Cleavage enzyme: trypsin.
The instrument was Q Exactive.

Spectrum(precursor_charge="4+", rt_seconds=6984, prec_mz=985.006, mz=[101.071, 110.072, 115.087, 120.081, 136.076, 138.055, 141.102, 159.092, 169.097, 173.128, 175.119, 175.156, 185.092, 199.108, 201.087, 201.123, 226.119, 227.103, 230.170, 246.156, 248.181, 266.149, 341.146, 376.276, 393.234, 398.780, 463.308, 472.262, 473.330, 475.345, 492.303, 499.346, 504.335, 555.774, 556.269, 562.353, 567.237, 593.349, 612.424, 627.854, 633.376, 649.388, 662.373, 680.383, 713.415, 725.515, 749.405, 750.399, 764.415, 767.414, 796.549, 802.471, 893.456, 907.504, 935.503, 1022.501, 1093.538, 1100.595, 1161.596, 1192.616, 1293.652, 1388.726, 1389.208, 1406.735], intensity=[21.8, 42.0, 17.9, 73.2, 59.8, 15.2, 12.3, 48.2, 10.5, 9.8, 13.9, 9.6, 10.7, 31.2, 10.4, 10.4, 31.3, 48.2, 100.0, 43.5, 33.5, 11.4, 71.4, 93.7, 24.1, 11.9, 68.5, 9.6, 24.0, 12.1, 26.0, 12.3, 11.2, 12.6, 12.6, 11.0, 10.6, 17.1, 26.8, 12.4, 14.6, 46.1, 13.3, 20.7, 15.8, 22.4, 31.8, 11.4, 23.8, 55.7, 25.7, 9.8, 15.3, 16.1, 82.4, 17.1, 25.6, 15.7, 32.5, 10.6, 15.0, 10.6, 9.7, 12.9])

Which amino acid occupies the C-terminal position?
Residue: lysine (K).

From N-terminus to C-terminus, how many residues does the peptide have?
The peptide is 31 residues long.

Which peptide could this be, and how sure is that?
(+229.16)-YVTSSPAPEPQDPSVYFVHSILTVAEEDWSK(+229.16) (very high, 99%)

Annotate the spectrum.
cleaved tag 230.170
y1 376.276
b7 935.503
immonium F 120.081
internal-PQD 341.146
y2 463.308
immonium Y 136.076
b5 767.414
internal-PE 227.103
immonium W 159.092
y3 649.388
immonium H 110.072
b9 1161.596
b5-H2O 749.405
internal-PQ 226.119
internal-PE-CO 199.108
b2 492.303
y7 1093.538
b1 393.234
y4 764.415
immonium Q 101.071
b4 680.383
b3 593.349
y6 1022.501
a7 907.504
y5 893.456
y9 1293.652
b4-H2O 662.373
y10 1406.735
internal-PA-CO 141.102
internal-PAP 266.149
internal-SP 185.092
internal-PEPQD 567.237
internal-PA 169.097
internal-VT 201.123
internal-AE 201.087
internal-VT-CO 173.128

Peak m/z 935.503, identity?
The ion b7 gives the peak at m/z 935.503; it corresponds to the first 7 residues (YVTSSPA), charge 1+.

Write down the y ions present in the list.
y1, y2, y3, y4, y5, y6, y7, y9 and y10.

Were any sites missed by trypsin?
No, none.